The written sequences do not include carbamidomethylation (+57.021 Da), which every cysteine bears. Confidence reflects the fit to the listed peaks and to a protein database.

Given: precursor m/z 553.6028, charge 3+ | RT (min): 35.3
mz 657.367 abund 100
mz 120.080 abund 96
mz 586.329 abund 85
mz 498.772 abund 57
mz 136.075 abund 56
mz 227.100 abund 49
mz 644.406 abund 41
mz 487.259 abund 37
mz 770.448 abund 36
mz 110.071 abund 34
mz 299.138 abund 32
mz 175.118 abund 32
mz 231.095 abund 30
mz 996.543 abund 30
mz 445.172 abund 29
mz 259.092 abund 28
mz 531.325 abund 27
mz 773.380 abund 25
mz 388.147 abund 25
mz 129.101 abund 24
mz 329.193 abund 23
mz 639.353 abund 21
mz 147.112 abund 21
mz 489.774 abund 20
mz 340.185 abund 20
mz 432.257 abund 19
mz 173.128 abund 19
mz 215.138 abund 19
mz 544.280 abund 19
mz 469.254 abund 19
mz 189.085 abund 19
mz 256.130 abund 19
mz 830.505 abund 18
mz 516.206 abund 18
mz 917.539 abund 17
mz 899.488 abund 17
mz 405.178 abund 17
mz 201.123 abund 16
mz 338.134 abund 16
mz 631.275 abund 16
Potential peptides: {"EEFGAEPELAVSAPGR": "99%"}
Modifications: none; Formula: C72H111N19O26; Bonds covered: 9 of 15; Stretches of unproven order: F3-E6, S12-A13, P14-G15
Peak labels: y7+ = 657.367, imm(F) = 120.080, y6+ = 586.329, y10++ = 498.772, int EP = 227.100, y5+ = 487.259, y8+ = 770.448, y1+ = 175.118, a2+ = 231.095, y10+ = 996.543, b4-H2O+ = 445.172, b2+ = 259.092, b3-H2O+ = 388.147, y3+ = 329.193, y7-H2O+ = 639.353, y10-H2O++ = 489.774, int PEL = 340.185, y5-H2O+ = 469.254, int SAP = 256.130, b5-H2O+ = 516.206, y9+ = 899.488, int EFGA = 405.178

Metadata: Sample details: run type: standard. Fragmentation method: HCD. Material: synthetic peptides.